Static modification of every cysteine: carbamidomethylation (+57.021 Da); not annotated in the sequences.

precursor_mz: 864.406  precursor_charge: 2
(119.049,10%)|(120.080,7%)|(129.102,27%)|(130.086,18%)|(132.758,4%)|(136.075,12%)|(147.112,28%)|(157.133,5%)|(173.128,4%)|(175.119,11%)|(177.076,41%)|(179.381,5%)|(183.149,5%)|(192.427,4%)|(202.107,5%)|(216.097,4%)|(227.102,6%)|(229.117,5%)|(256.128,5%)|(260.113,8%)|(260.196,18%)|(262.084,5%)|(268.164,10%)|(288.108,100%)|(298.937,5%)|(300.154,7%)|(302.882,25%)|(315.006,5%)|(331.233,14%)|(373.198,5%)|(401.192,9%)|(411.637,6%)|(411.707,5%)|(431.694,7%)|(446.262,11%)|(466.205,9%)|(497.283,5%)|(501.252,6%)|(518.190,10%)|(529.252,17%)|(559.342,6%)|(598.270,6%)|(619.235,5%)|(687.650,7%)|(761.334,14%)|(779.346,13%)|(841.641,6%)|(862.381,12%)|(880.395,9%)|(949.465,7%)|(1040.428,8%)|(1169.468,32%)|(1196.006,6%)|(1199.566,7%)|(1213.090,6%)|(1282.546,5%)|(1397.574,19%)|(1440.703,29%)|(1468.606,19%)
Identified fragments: no ion series assigned
Putative IDs: no peptide assigned
Precursor neutral mass: 1726.797 Da

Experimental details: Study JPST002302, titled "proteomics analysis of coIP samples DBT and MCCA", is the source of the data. Sample source (organism): Mus musculus. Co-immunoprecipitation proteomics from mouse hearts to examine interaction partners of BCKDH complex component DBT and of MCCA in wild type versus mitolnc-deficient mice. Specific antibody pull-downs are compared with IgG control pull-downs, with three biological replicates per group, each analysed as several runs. Digestion: trypsin. Acquisition details: instrument Q Exactive, fragmentation HCD.